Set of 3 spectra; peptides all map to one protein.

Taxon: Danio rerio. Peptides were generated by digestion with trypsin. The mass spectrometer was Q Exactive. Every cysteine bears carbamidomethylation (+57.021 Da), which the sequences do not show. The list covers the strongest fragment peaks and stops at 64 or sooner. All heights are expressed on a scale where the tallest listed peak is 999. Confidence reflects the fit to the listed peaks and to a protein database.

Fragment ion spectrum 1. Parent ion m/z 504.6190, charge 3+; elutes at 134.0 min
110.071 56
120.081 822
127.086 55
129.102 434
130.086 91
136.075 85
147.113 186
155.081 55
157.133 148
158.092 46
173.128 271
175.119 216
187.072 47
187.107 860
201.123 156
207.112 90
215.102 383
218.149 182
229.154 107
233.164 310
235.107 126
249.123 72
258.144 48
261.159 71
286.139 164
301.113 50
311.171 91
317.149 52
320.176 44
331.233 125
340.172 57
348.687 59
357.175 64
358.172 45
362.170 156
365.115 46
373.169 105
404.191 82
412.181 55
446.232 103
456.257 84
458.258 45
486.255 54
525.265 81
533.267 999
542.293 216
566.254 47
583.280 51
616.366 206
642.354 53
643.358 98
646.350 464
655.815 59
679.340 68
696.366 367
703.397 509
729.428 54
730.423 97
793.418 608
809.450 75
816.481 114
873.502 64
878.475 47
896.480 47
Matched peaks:
| m/z | ion |
|---|---|
| 147.113 | y_1 +K |
| 218.149 | y_2 +A |
| 331.233 | y_3 +I |
| 616.366 | y_6 +IGD |
| 703.397 | y_7 +S |
| 816.481 | y_8 +L |
| 873.502 | y_9 +G |
| 542.293 | b_5 |
| 320.176 | b_6^2+ +P |
| 696.366 | b_7 +G |
| 348.687 | b_7^2+ |
| 809.450 | b_8 +L |
| 896.480 | b_9 +S |
| 129.102 | y_1-H2O |
| 130.086 | y_1-NH3 |
| 201.123 | y_2-NH3 |
| 486.255 | y_5-NH3 |
| 525.265 | b_5-NH3 |
| 311.171 | b_6-H2O^2+ |
| 679.340 | b_7-NH3 |
| 340.172 | b_7-NH3^2+ |
| 878.475 | b_9-H2O |
| 258.144 | GLS internal |
| 286.139 | IGD internal |
| 301.113 | GEN internal |
| 357.175 | GDIA internal |
| 373.169 | SIGD internal |
First choice: IKGENPGLSIGDIAK
Match probability: 0.99

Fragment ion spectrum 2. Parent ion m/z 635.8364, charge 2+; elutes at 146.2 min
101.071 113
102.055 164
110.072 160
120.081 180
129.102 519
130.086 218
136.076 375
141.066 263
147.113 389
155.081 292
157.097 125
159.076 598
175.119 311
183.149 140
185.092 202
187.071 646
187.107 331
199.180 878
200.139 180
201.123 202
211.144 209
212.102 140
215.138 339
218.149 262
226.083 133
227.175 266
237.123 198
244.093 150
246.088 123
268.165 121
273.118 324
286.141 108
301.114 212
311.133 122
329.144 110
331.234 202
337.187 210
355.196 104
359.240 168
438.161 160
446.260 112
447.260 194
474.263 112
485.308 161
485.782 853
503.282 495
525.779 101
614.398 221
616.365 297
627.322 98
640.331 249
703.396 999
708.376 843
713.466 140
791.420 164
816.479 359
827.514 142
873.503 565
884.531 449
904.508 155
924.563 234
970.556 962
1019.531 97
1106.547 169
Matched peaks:
| m/z | ion |
|---|---|
| 147.113 | y_1 +K |
| 218.149 | y_2 +A |
| 331.234 | y_3 +I |
| 446.260 | y_4 +D |
| 503.282 | y_5 +G |
| 616.365 | y_6 +I |
| 703.396 | y_7 +S |
| 816.479 | y_8 +L |
| 873.503 | y_9 +G |
| 970.556 | y_10 +P |
| 485.782 | y_10^2+ |
| 187.071 | b_2 +GE |
| 301.114 | b_3 +N |
| 129.102 | y_1-H2O |
| 130.086 | y_1-NH3 |
| 200.139 | y_2-H2O |
| 201.123 | y_2-NH3 |
| 438.161 | b_5-NH3 |
| 1106.547 | b_12-H2O |
| 159.076 | a_2 |
| 273.118 | a_3 |
| 627.322 | parent-NH3^2+ |
| 155.081 | PG internal |
| 212.102 | NP internal |
| 226.083 | EN-H2O internal |
| 244.093 | EN internal |
| 268.165 | PGL internal |
| 286.141 | IGD internal |
| 355.196 | PGLS internal |
| 102.055 | imm E |
First choice: GENPGLSIGDIAK
Match probability: 0.99
Probable co-eluting peptide: TGNLGNVVQIVR [z=2] - y_1 175.119, y_5 614.398, y_6 713.466, y_7 827.514, y_8 884.531

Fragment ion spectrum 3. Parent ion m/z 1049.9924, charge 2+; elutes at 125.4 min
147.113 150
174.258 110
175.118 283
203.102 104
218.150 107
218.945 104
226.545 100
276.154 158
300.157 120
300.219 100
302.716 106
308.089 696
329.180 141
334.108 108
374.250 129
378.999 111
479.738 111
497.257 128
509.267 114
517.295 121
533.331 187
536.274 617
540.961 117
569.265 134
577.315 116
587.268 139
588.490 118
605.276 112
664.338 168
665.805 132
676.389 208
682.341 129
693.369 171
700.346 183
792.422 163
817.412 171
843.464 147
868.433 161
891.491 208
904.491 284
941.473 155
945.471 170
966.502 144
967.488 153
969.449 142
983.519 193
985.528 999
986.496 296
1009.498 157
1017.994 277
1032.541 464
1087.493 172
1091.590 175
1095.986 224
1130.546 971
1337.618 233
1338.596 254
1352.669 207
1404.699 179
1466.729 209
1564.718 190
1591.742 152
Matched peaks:
| m/z | ion |
|---|---|
| 147.113 | y_1 +K |
| 276.154 | y_2 +E |
| 536.274 | y_4 +PY |
| 664.338 | y_5 +Q |
| 792.422 | y_6 +K |
| 891.491 | y_7 +V |
| 1091.590 | y_9 +AE |
| 1352.669 | y_12 +SSS |
| 1466.729 | y_13 +N |
| 300.157 | b_3 +LGE |
| 1017.994 | parent-CH4SO^2+ |
First choice: LGEM(ox)WNSSSAEVKQPYEK
Match probability: 0.99

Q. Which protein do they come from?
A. High mobility group box 1b (hmgb1b, X1WFI9).

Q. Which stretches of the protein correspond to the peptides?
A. IKGENPGLSIGDIAK (112-126), GENPGLSIGDIAK (114-126), LGEMWNSSSAEVKQPYEK (128-145).

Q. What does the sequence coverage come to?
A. Residue count: 33 covered of 197 total (17%).